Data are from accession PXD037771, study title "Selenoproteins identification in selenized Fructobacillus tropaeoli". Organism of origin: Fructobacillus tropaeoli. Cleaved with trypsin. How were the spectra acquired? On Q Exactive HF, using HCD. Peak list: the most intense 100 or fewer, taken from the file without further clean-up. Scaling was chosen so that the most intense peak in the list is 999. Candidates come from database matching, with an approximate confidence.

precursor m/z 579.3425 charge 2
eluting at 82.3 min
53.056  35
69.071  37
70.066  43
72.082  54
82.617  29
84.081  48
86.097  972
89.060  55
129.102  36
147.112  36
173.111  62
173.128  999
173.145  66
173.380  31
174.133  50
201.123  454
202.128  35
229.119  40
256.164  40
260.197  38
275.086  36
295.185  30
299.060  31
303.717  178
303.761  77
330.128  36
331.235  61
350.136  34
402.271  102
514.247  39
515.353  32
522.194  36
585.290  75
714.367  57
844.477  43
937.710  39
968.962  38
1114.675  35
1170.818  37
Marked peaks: a2 (173.128), imm. L/I (86.097), b2 (201.123), y4 (402.271), y3 (331.235), imm. V (72.082), a2 isotope (174.133), imm. K-NH3 (84.081), y8 (844.477), int(ID) (229.119), int(LAA) (256.164), y2 (260.197), y1 (147.112), int(DDV) (330.128), y1-H2O (129.102), b2 isotope (202.128), y5 (515.353)
Call: SLIDDVLAALK (0.99)
Protein: Exopolysaccharide export protein/domain GumC/Wzc1 (GumC) (R53137_KAKDMLNK_00104, A0ABN9YNG7)
Protein positions: 791-801
Protein's organism: Fructobacillus tropaeoli